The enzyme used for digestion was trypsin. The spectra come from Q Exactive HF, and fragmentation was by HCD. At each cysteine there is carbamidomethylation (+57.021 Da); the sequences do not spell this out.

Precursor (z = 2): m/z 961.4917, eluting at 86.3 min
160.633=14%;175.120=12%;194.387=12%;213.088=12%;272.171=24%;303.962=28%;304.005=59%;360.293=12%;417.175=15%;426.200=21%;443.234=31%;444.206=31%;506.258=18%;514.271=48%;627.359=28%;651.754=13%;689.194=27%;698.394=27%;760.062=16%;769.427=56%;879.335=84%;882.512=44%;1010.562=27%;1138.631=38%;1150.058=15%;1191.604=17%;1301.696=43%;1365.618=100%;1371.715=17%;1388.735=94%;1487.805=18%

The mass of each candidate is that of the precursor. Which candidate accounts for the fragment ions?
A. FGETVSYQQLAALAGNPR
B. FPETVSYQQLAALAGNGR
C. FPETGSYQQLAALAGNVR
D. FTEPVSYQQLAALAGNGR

A, peptide FGETVSYQQLAALAGNPR. Count of matched b and y ions: 13 for A, 1 for B, 1 for C and 1 for D.

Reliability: secure
Fragment assignments:
y1 175.120
y2 272.171
b4-H2O 417.175
y4 443.234
y5 514.271
y6 627.359
y7 698.394
y8 769.427
y9 882.512
y10 1010.562
y11 1138.631
y12 1301.696
y13-NH3 1371.715
y13 1388.735
y14 1487.805